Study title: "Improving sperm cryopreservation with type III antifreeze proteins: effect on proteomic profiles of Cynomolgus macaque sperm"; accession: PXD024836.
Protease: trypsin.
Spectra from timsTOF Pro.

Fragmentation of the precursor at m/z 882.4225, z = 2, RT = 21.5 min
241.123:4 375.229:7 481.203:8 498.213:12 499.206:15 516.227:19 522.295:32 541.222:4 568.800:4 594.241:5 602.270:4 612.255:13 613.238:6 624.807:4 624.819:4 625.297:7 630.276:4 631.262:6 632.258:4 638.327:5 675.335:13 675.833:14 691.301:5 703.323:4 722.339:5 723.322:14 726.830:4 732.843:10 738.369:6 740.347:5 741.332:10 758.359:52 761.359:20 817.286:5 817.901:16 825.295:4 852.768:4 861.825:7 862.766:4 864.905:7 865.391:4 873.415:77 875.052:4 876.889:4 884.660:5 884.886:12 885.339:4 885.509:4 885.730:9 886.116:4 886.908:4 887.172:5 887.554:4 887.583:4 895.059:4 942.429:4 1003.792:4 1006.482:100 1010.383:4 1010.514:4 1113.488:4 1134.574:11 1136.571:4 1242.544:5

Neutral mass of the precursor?
1762.830 Da = 2 × (m/z − 1.00728).

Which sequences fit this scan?
EIGDTNKPGNTDFSIR (99%)

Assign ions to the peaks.
375.229: y3, 498.213: b5-H2O, 516.227: b5, 522.295: y4, 612.255: b6-H2O, 613.238: b6-NH3, 624.819: y11^2, 632.258: int PGNTDF, 675.335: y12^2, 675.833: y12^2 M+1, 732.843: y13^2, 738.369: y6, 740.347: b7-H2O, 741.332: b7-NH3, 758.359: b7, 761.359: y14^2, 817.901: y15^2, 873.415: precursor-H2O^2, 1006.482: y9, 1134.574: y10, 1242.544: b12

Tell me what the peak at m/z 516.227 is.
m/z 516.227 is identified as b5, representing the first 5 residues (EIGDT), charge 1+.

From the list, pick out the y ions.
y3, y4, y6, y9, y10, y11, y12, y13, y14 and y15.